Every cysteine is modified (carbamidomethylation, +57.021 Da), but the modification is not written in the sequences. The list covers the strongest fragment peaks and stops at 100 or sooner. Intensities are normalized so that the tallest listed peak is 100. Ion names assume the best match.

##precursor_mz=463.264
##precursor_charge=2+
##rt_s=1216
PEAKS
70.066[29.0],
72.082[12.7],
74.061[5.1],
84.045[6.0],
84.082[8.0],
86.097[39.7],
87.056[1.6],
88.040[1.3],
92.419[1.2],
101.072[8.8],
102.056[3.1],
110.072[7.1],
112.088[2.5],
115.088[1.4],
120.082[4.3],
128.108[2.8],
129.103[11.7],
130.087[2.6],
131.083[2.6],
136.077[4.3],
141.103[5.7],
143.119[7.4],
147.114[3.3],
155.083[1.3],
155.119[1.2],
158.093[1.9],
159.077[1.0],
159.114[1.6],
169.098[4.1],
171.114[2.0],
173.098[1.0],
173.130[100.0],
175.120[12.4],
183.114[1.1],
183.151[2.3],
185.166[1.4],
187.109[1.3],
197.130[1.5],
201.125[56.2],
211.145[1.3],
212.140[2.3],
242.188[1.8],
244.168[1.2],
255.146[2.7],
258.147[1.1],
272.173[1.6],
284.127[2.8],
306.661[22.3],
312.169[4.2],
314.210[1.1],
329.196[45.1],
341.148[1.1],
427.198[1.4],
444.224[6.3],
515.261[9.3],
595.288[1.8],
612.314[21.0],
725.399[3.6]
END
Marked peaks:
70.066,immonium P
72.082,immonium V
74.061,a1+
86.097,immonium L/I
88.040,immonium D
112.088,immonium R-NH3
141.103,int PA-CO
155.083,int GP
158.093,y1-NH3+
169.098,int PA
173.130,a2+
175.120,y1+
183.114,b2-H2O+
183.151,int LP-CO
201.125,b2+
211.145,int LP
255.146,y2-NH3+
272.173,y2+
284.127,int PAD
306.661,y6++
312.169,y3-NH3+
314.210,b3+
329.196,y3+
341.148,int PADG
427.198,y4-NH3+
444.224,y4+
515.261,y5+
595.288,y6-NH3+
612.314,y6+
725.399,y7+
Sequence: TVLPADGPR
Conf.: 0.99
Could also be: none
Calculated monoisotopic mass: 924.5029 Da
Intensity explained: 81%
Bond coverage: 7 of 8

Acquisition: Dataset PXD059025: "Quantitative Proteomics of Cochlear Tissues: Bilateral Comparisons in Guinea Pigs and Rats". The study covers Rattus norvegicus and Cavia porcellus. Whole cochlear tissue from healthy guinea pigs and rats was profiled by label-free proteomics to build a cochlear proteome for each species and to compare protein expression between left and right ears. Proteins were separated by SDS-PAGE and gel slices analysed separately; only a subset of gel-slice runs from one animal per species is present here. Conditions of this sample: run type: fraction series; material: cochlea (whole tissue); health: healthy; extract: SDS-PAGE in-gel trypsin digest; fraction: gel slice 4. Protein cleavage by trypsin. Fragmentation was carried out by HCD, with Q Exactive as the instrument.